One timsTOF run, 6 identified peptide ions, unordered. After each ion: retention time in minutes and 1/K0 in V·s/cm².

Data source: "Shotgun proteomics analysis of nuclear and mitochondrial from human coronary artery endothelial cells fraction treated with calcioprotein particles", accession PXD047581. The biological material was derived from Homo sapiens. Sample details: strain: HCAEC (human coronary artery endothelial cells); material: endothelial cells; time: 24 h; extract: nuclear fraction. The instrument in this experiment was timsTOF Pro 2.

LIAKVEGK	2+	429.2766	8.5	0.798
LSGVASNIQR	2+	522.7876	12.5	0.860
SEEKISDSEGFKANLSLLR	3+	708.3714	30.1	0.908
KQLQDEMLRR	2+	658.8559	10.6	0.957
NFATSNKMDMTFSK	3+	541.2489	22.5	0.824
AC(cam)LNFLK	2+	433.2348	25.0	0.800